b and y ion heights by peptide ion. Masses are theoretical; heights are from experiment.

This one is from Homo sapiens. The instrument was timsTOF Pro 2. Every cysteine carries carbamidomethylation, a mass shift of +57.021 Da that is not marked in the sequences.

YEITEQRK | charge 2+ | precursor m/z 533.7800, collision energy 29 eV
293.1132;461 [b2]
406.1973;225 [b3]
431.2725;443 [y3]
507.2449;245 [b4]
560.3151;83 [y4]
636.2875;238 [b5]
661.3628;458 [y5]
764.3461;293 [b6]
774.4468;999 [y6]
903.4894;308 [y7]

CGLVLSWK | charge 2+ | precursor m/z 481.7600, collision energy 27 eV
331.1435;990 [b3]
333.1921;486 [y2]
420.2242;570 [y3]
430.2119;252 [b4]
533.3082;818 [y4]
543.2960;345 [b5]
630.3279;110 [b6]
632.3766;999 [y5]
745.4607;491 [y6]
802.4822;442 [y7]
816.4073;296 [b7]

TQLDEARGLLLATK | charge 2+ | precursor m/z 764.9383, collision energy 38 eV
230.1135;404 [b2]
248.1605;881 [y2]
319.1976;595 [y3]
432.2816;683 [y4]
458.2245;720 [b4]
587.2672;389 [b5]
814.4053;580 [b7]
871.4268;426 [b8]
984.5109;698 [b9]
1071.6521;867 [y10]
1097.5950;881 [b10]
1186.6790;500 [y11]
1210.6790;624 [b11]
1281.7162;147 [b12]
1299.7631;999 [y12]
1382.7638;220 [b13]

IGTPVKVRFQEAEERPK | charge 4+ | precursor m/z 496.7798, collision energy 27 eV
272.1605;381 [b3]
365.1981;527 [y6(2+)]
529.3093;277 [y4]
567.2829;490 [y9(2+)]
645.3335;154 [y10(2+)]
658.3519;645 [y5]
694.8677;718 [y11(2+)]
729.3890;381 [y6]
758.9152;854 [y12(2+)]
792.9227;431 [b14(2+)]
808.4493;999 [y13(2+)]
856.9758;200 [y14(2+)]

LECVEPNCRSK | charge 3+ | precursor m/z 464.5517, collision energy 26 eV
381.1898;413 [y6(2+)]
403.1646;304 [b3]
445.7111;402 [y7(2+)]
495.2453;448 [y8(2+)]
550.2766;215 [y4]
575.2606;416 [y9(2+)]
579.7552;118 [b9(2+)]
631.2756;873 [b5]
639.7819;299 [y10(2+)]
664.3195;568 [y5]
761.3723;999 [y6]
890.4149;284 [y7]
989.4833;149 [y8]

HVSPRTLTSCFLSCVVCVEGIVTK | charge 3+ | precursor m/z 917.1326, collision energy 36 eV
237.1346;764 [b2]
248.1605;572 [y2]
324.1666;545 [b3]
347.2289;433 [y3]
396.2298;657 [b7(2+)]
453.2417;599 [y8(2+)]
490.2696;385 [b9(2+)]
502.7759;652 [y9(2+)]
517.3344;662 [y5]
552.3101;251 [y10(2+)]
570.2849;619 [b10(2+)]
632.3254;454 [y11(2+)]
643.8192;641 [b11(2+)]
646.3770;262 [y6]
675.8414;545 [y12(2+)]
700.3612;999 [b12(2+)]
732.3835;545 [y13(2+)]
743.8772;481 [b13(2+)]
805.9177;871 [y14(2+)]
823.8925;289 [b14(2+)]
873.4267;599 [b15(2+)]
892.4999;310 [b8]
905.4761;689 [y8]
922.9609;721 [b16(2+)]
929.4490;491 [y16(2+)]
1002.9763;593 [b17(2+)]
1004.5445;566 [y9]
1052.5105;246 [b18(2+)]
1103.6129;267 [y10]
1117.0317;673 [b19(2+)]
1139.5626;208 [b10]
1202.0845;48 [b21(2+)]
1213.6156;812 [y21(2+)]
1251.6188;395 [b22(2+)]
1257.1317;422 [y22(2+)]
1263.6436;294 [y11]
1286.6310;636 [b11]
1302.1426;112 [b23(2+)]
1350.6755;486 [y12]
1399.7151;118 [b12]

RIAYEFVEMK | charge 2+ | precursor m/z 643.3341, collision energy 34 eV
278.1533;482 [y2]
341.2296;126 [b3]
407.1959;505 [y3]
504.2929;201 [b4]
506.2643;210 [y4]
633.3355;503 [b5]
653.3327;222 [y5]
780.4039;999 [b6]
782.3753;64 [y6]
879.4723;672 [b7]
945.4387;169 [y7]
1008.5149;745 [b8]
1016.4758;329 [y8]
1129.5598;165 [y9]
1139.5554;277 [b9]

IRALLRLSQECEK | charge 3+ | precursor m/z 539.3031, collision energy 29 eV
341.2296;396 [b3]
362.2531;662 [b6(2+)]
436.1860;413 [y3]
454.3136;288 [b4]
462.3111;581 [b8(2+)]
526.3404;874 [b9(2+)]
565.2286;592 [y4]
590.8617;527 [b10(2+)]
670.8770;999 [b11(2+)]
673.8585;787 [y11(2+)]
735.3983;961 [b12(2+)]
780.3193;277 [y6]
893.4033;445 [y7]

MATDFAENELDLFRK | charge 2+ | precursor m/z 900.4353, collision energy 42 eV
419.1595;387 [b4]
450.2823;605 [y3]
563.3664;649 [y4]
566.2279;999 [b5]
678.3933;766 [y5]
766.3076;554 [b7]
791.4774;940 [y6]
880.3505;416 [b8]
1034.5629;627 [y8]
1122.4772;467 [b10]
1163.6055;591 [y9]
1234.6426;350 [y10]
1237.5042;554 [b11]
1381.7111;233 [y11]
1496.7380;401 [y12]

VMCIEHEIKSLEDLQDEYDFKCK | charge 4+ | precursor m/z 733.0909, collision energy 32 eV
291.6570;760 [y4(2+)]
391.1468;456 [b3]
435.2384;413 [y3]
504.2309;999 [b4]
506.7332;782 [b8(2+)]
582.3068;398 [y4]
614.2966;311 [b10(2+)]
616.7662;536 [y9(2+)]
633.2735;210 [b5]
673.3083;543 [y10(2+)]
697.3338;695 [y5]
730.8218;152 [y11(2+)]
792.8735;775 [b13(2+)]
795.3430;919 [y12(2+)]
849.4155;833 [b14(2+)]
851.8851;630 [y13(2+)]
860.3971;688 [y6]
895.4011;326 [y14(2+)]
970.9583;709 [b16(2+)]
989.4397;384 [y7]
1012.4590;181 [b8]
1080.5120;919 [y17(2+)]
1104.4667;319 [y8]
1174.5247;369 [b19(2+)]